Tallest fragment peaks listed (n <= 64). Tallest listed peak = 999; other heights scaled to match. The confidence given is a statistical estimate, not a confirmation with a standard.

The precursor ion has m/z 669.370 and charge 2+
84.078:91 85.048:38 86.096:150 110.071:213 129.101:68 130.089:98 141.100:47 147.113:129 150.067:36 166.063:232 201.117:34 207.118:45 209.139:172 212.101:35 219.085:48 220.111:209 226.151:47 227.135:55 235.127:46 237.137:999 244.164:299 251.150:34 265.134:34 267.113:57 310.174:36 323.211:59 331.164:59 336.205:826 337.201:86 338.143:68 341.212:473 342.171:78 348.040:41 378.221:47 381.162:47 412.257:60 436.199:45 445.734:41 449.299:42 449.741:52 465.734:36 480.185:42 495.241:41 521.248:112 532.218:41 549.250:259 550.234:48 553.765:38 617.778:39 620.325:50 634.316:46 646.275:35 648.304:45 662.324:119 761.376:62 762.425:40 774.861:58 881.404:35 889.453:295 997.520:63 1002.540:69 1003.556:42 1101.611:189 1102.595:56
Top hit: VHVIPNEHAPPK
Estimated confidence: 0.99
Also possible: nothing close
Modified residues: none
Elemental formula: C61H96N18O16
Calculated monoisotopic mass: 1336.7252 Da
Share of listed intensity explained: 67%
Protein: Uncharacterized protein LOC102654309 (LOC102654309, A0A7M7KYA4)
Precursor neutral mass: 1336.725 Da
Residues whose order the peaks leave open: V1-H2, P5-H8
What each peak is: 86.096 -> Imm-L/I | 110.071 -> Imm-H | 129.101 -> y1-H2O | 130.089 -> y1-NH3 | 147.113 -> y1 | 209.139 -> a2 | 212.101 -> int(PN) | 227.135 -> y2-NH3 | 237.137 -> b2 | 244.164 -> y2 | 267.113 -> int(EH) | 323.211 -> y3-H2O | 331.164 -> y6-NH3 2+ | 336.205 -> b3 | 338.143 -> int(EHA) | 341.212 -> y3 | 412.257 -> y4 | 449.299 -> b4 | 549.250 -> int(PNEHA) | 889.453 -> y8 | 997.520 -> b9 | 1002.540 -> y9 | 1003.556 -> y9 isotope | 1101.611 -> y10

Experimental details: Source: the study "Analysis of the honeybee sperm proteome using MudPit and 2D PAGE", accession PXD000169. Sample origin: Apis mellifera. Experimental condition: material: sperm; time: adult male, 2-3 weeks after emergence; method: MudPIT, strong cation exchange then C18, Agilent QTOF. The sample was digested using trypsin.